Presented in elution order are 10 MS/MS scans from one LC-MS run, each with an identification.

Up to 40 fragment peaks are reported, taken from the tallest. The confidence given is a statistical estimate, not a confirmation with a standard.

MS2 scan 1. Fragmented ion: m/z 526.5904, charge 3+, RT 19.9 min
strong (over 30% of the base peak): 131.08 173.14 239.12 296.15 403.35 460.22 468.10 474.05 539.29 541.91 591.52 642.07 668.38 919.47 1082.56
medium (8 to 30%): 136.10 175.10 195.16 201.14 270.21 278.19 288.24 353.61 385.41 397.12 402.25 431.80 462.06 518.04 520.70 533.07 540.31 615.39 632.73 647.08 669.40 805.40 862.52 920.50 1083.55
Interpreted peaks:
175.10: y1
288.24: y2
402.25: y3
539.29: y4
668.38: y5
805.40: y6
403.35: y6 2+
862.52: y7
431.80: y7 2+
919.47: y8
460.22: y8 2+
1082.56: y9
541.91: y9 2+
591.52: y10 2+
642.07: y11 2+
474.05: y12 3+
296.15: b3
397.12: b4
278.19: b3-H2O
131.08: a2
270.21: y2-H2O or y4 2+
136.10: imm Y
540.31: y4 13C
669.40: y5 13C
920.50: y8 13C
1083.55: y9 13C
Best match: SAHTVYGGHEHNLR
Estimated probability: 99%
Calculated monoisotopic mass: 1576.7495 Da

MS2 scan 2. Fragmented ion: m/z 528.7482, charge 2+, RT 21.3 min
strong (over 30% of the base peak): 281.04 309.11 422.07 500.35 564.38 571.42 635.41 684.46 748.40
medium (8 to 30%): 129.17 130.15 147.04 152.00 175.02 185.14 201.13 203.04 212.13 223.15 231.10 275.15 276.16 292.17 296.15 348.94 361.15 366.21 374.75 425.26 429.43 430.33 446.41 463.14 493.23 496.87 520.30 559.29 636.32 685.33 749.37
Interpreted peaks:
175.02: y1
430.33: y4
559.29: y5
348.94: y6 2+
361.15: b3
Best match: MNDHELAAR
Estimated probability: 90%
Calculated monoisotopic mass: 1055.4818 Da

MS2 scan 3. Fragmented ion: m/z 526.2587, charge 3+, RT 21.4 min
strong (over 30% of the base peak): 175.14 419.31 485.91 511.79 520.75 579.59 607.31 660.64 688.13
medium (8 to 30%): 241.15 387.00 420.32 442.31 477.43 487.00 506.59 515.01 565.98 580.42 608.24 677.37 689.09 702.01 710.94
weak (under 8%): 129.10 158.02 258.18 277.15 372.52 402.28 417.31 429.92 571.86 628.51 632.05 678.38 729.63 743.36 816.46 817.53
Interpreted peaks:
175.14: y1
419.31: y3
677.37: y5
417.31: y6 2+
485.91: y7 2+
632.05: y9 2+
660.64: y10 2+
258.18: b2
607.31: b5
579.59: b9 2+
387.00: b9 3+
628.51: b10 2+
702.01: b11 2+
402.28: y3-NH3
816.46: y6-NH3
241.15: b2-NH3
420.32: y3 13C
608.24: b5 13C
678.38: y5 13C
Best match: TRGYEHREEPFR
Estimated probability: 99%
Calculated monoisotopic mass: 1575.7542 Da

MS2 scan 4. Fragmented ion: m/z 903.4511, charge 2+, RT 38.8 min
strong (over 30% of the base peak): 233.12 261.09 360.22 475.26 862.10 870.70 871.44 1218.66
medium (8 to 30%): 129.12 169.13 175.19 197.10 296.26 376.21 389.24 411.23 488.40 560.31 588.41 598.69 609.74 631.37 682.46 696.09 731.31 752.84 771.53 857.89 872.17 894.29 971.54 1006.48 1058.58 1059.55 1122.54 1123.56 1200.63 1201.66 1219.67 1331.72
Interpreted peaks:
389.24: y3
488.40: y4
1006.48: y9
1218.66: y11
609.74: y11 2+
1331.72: y12
261.09: b2
360.22: b3
475.26: b4
588.41: b5
129.12: y1-H2O
1200.63: y11-H2O
1201.66: y11-NH3
233.12: a2
560.31: a5
894.29: prec-H2O 2+
1219.67: y11 13C
Best match: M(ox)IVDLPDTSTNDVNKK
Estimated probability: 90%
Calculated monoisotopic mass: 1804.8877 Da

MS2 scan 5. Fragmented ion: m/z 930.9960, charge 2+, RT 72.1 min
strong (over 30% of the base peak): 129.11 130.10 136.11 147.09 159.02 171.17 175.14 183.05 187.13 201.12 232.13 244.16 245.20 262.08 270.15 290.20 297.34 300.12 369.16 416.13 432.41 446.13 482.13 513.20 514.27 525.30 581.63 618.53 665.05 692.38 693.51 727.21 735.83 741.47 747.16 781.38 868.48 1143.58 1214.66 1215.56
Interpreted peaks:
175.14: y1
262.08: y2
692.38: y6
747.16: y14 2+
270.15: b2
369.16: b3
Best match: LRVPLVSSAMDTVTESR
Estimated probability: 90%
Calculated monoisotopic mass: 1859.9775 Da

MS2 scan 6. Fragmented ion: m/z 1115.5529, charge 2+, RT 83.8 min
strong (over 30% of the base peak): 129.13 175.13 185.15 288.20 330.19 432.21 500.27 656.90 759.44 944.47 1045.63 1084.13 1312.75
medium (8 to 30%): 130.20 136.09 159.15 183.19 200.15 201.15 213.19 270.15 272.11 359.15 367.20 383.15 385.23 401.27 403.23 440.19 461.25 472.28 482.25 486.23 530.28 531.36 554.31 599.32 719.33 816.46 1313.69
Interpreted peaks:
175.13: y1
288.20: y2
403.23: y3
759.44: y7
944.47: y9
1045.63: y10
1312.75: y13
656.90: y13 2+
816.46: y16 2+
330.19: b3
500.27: b5
599.32: b6
270.15: y2-H2O
385.23: y3-H2O
213.19: b2-H2O
482.25: b5-H2O
472.28: a5
1313.69: y13 13C
Best match: DDVLGVFGDPAVTGKPSGDDLR
Estimated probability: 90%
Calculated monoisotopic mass: 2229.0913 Da

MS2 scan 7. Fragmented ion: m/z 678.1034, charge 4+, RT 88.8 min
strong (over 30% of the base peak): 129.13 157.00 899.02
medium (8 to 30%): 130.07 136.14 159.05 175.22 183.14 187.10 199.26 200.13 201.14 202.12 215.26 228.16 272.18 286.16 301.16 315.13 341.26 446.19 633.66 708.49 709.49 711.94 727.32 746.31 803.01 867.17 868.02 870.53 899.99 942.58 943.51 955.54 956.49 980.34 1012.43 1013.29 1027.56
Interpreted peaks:
446.19: y4
942.58: y8
727.32: y12 2+
899.02: y16 2+
955.54: y17 2+
1012.43: y18 2+
157.00: b2
272.18: b3
129.13: a2 or y1-H2O
136.14: imm Y
943.51: y8 13C
Best match: GVDTSNLLISADAHLLM(ox)PYHVAIDK
Estimated probability: 90%
Calculated monoisotopic mass: 2708.3844 Da

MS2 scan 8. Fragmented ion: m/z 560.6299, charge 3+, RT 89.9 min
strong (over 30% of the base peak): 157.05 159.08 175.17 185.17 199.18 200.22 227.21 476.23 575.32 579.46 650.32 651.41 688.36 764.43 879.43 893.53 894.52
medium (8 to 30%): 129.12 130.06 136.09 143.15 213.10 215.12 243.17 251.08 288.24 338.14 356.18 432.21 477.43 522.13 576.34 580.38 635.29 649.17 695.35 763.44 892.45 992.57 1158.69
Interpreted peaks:
175.17: y1
476.23: y3
575.32: y4
288.24: y4 2+
688.36: y5
1158.69: y9
185.17: b2
635.29: b6
879.43: b8
992.57: b9
157.05: y1-H2O or a2
159.08: imm W
576.34: y4 13C
Best match: AIAEHLDELLVWDR
Estimated probability: 99%
Calculated monoisotopic mass: 1678.8679 Da

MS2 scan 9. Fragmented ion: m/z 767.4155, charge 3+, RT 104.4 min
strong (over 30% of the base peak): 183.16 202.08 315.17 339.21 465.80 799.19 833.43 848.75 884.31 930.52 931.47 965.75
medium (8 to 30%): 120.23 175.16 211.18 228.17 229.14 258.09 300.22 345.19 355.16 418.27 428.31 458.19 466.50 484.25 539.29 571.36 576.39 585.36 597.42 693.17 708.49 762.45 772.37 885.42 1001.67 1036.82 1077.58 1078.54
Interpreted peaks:
418.27: y4
576.39: y6
762.45: y8
833.43: y9
930.52: y10
465.80: y10 2+
708.49: y14 2+
202.08: b2
315.17: b3
428.31: b4
772.37: b8
539.29: y11 2+ or b11-H2O 2+
1077.58: y11 or b22 2+
120.23: imm F
931.47: y10 13C
Best match: SNLIGMGVIPLQFPAGESAASLK
Estimated probability: 99%
Calculated monoisotopic mass: 2299.2246 Da

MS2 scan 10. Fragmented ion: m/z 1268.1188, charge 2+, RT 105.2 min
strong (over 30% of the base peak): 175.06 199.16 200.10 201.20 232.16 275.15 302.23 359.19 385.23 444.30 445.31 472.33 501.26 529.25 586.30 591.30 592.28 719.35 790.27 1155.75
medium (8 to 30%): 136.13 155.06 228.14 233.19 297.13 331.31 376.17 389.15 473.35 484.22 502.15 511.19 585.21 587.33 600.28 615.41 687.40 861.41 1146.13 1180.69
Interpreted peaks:
175.06: y1
232.16: y2
591.30: y5
719.35: y7
790.27: y8
861.41: y9
585.21: b6
1146.13: y22-H2O 2+
199.16: a2
136.13: imm Y
Best match: LIPGFGIGWSPEEYQAAGAPFDGR
Estimated probability: 90%
Calculated monoisotopic mass: 2534.2230 Da

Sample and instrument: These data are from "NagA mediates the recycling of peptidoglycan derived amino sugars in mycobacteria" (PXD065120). The material is from Mycolicibacterium smegmatis. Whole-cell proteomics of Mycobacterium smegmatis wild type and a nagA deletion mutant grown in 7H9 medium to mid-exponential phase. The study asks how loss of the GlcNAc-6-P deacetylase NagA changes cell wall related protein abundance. The peptides come from proteins digested with trypsin. Instrument used: Orbitrap Fusion. Fragment m/z values are accurate only to about 0.5.